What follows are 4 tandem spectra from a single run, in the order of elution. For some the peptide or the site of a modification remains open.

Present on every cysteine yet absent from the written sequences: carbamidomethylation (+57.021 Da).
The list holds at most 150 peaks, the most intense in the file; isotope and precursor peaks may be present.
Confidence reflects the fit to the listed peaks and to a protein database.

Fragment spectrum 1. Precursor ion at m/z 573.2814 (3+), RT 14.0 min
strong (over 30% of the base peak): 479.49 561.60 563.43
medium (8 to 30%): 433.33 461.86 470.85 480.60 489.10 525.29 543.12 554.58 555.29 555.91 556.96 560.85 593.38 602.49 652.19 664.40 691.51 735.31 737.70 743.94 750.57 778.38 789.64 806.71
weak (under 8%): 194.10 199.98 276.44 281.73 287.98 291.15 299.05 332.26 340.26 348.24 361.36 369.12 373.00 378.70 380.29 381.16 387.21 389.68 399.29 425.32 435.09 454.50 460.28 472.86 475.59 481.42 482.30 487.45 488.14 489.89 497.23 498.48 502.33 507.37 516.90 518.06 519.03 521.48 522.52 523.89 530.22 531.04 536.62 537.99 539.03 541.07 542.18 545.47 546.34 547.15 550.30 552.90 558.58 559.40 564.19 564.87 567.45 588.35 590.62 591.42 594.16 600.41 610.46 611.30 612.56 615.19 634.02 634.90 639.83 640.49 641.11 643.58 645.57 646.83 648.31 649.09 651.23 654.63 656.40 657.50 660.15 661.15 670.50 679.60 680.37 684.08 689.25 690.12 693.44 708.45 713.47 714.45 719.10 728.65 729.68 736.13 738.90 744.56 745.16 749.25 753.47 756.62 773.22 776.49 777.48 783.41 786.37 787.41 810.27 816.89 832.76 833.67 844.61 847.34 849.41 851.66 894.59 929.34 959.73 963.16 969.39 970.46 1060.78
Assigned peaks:
332.26,y_3
433.33,y_4
593.38,y_5
664.40,y_6
778.38,y_7
470.85,b_10++
563.43,b_12++
602.49,y_12-H2O++
479.49,b_5-H2O
461.86,b_10-H2O++
554.58,y_11++ or b_12-H2O++
480.60,b_5-H2O M+1
Top hit: QAVVVNSGNANACTGQK (confidence 99%)

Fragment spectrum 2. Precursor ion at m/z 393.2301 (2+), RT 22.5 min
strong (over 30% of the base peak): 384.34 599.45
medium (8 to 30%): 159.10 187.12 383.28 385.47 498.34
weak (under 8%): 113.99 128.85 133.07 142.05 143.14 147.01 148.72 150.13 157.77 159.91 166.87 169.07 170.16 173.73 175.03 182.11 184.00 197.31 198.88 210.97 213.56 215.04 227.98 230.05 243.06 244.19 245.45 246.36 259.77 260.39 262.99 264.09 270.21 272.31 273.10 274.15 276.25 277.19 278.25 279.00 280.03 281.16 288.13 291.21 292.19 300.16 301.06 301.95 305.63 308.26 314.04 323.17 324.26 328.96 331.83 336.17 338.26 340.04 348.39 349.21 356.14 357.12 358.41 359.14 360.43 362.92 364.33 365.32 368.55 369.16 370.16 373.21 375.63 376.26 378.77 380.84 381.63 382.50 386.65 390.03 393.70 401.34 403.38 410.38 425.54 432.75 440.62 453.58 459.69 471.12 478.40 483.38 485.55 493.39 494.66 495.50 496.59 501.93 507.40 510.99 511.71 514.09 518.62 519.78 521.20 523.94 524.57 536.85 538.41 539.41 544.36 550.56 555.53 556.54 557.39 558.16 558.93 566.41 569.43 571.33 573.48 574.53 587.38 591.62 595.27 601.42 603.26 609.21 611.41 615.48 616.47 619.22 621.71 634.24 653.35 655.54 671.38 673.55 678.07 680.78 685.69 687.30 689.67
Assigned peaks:
288.13,y_2
401.34,b_4
498.34,b_5
383.28,b_4-H2O
384.34,precursor-H2O++
Top hit: ALESPLR (confidence 60%)

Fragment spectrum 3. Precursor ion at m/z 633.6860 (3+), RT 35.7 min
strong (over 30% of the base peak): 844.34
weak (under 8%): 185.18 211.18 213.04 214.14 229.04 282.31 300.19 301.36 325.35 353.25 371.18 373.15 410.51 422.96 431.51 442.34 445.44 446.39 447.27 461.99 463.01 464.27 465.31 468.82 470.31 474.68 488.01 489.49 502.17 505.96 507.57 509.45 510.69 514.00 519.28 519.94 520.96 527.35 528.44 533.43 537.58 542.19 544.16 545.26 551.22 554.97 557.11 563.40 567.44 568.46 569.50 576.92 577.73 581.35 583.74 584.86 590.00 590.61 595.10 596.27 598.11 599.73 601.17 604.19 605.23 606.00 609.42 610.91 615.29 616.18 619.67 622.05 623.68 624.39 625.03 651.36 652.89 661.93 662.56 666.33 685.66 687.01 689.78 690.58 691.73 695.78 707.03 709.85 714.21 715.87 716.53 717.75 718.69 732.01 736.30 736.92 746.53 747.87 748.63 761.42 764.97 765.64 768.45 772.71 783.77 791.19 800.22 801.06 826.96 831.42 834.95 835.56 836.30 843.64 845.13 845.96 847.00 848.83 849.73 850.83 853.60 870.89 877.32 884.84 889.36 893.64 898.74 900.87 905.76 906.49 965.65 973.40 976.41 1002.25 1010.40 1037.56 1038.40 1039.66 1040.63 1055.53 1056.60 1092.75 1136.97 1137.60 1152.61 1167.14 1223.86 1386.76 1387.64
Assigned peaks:
844.34,y_8
422.96,y_8++
687.01,y_12++
764.97,y_14++
893.64,y_17++
213.04,b_2
Top hit: LVSAGVVHYEPLGLYPGK (confidence 90%)

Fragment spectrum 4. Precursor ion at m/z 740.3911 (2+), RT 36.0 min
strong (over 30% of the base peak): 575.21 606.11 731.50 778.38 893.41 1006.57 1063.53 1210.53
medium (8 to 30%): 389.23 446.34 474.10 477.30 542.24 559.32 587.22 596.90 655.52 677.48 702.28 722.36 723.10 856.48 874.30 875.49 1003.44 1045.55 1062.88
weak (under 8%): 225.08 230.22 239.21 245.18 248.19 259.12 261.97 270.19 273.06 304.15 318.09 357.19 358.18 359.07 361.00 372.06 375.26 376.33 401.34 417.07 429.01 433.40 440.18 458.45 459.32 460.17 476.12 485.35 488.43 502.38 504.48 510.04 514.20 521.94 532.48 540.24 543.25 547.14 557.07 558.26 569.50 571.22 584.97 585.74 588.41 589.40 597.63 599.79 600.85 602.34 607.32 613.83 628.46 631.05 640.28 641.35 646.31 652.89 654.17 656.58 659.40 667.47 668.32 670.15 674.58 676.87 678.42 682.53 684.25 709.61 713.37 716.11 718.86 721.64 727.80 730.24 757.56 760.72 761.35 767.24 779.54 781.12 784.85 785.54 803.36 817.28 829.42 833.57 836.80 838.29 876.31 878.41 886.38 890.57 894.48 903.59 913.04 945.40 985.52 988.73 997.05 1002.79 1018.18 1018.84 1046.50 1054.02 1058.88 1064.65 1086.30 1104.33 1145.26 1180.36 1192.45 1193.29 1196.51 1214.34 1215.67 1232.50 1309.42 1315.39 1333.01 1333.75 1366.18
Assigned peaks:
248.19,y_2
376.33,y_3
477.30,y_4
606.11,y_5
677.48,y_6
778.38,y_7
893.41,y_8
1006.57,y_9
1063.53,y_10
1210.53,y_11
655.52,y_12++
270.19,b_3
417.07,b_4
474.10,b_5
587.22,b_6
702.28,b_7
803.36,b_8
874.30,b_9
1003.44,b_10
1232.50,b_12
1333.75,b_13
358.18,y_3-H2O
359.07,y_3-NH3
875.49,y_8-H2O
1045.55,y_10-H2O
1192.45,y_11-H2O
596.90,y_11-H2O++
856.48,b_9-H2O
985.52,b_10-H2O
389.23,a_4
446.34,a_5
559.32,a_6
731.50,precursor-H2O++
588.41,b_6 M+1
678.42,y_6 M+1
779.54,y_7 M+1
894.48,y_8 M+1
1046.50,y_10-H2O M+1
1064.65,y_10 M+1
1193.29,y_11-H2O M+1
Top hit: IGVFGLDTAETQTK (confidence 99%)

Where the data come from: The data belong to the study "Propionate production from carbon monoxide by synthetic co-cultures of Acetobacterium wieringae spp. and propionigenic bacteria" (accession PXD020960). Species listed for the study: Acetobacterium wieringae and Anaerotignum neopropionicum DSM 3847. Sample details: strain: Acetobacterium wieringae strain JM + Anaerotignum neopropionicum DSM 3847; material: cell pellet; treatment: carbon monoxide with 20 mM acetate; medium: basal medium with 1 mM formate, 0.1 g/L yeast extract, 20 mM acetate, CO/N2/CO2 (50:30:20) headspace; time: day 15; extract: SDS lysate, in-gel trypsin digest; fraction: gel slice 3. The enzyme used for digestion was trypsin. Fragmentation was carried out by CID, with LTQ Orbitrap as the instrument. Fragments were measured at unit resolution, so match them within 0.5 m/z.